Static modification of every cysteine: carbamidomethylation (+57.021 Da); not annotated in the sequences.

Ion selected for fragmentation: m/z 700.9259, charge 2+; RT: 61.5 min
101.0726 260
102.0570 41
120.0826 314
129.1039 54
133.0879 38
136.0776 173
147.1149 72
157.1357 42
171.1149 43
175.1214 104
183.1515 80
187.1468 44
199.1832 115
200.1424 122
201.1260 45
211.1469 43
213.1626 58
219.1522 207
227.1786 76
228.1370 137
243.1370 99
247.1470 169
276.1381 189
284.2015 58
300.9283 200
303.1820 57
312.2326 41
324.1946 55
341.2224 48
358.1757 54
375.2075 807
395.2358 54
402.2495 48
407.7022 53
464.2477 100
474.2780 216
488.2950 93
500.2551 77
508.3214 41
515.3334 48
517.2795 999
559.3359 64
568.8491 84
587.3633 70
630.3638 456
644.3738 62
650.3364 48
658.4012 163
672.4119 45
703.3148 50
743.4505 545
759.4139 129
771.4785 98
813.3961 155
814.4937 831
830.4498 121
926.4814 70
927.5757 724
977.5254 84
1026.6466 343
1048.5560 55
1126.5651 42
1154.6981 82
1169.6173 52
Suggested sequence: VFQVLALIPGTSR - 99%
Modifications: none
Monoisotopic mass: 1399.8187 Da
Precursor mass error: +13.2 ppm
Backbone bonds with an ion: 8 of 12
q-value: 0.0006
From protein: Undecaprenyl-diphosphatase (uppP, A0AAW8RAN6)
Specificity: one end was not made by the enzyme
Residues whose order the peaks leave open: V1-F2, P9-S12
Peak labels:
  175.12 y1 +R
  517.28 y5
  630.36 y6 +I
  743.45 y7 +L
  814.49 y8 +A
  927.58 y9 +L
  1026.65 y10 +V
  1154.70 y11 +Q
  247.15 b2 +VF
  375.21 b3 +Q
  474.28 b4 +V
  587.36 b5 +L
  658.40 b6 +A
  500.26 y5-NH3
  568.85 y11-H2O^2+
  219.15 a2
  183.15 int(IP-CO)
  199.18 int(LI-CO)
  200.14 int(QV-CO)
  211.15 int(IP)
  213.16 int(VL)
  227.18 int(LI)
  228.14 int(QV)
  276.14 int(FQ)
  284.20 int(VLA)
  341.22 int(QVL)
  488.30 int(FQVL)
  101.07 imm(Q)
  120.08 imm(F)

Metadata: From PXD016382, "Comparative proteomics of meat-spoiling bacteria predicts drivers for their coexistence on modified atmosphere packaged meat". Cells lysed in 8 M urea by bead beating, reduced (DTT), alkylated (chloroacetamide), trypsin digested, desalted; nanoLC C18 50 min gradient on Q Exactive HF-X, DDA, HCD, positive mode, label-free quantification. Conditions of this sample: material: bacterial cells; medium: meat simulation medium; time: exponential growth phase. The sample was digested using trypsin. These are HCD spectra acquired on Q Exactive HF-X.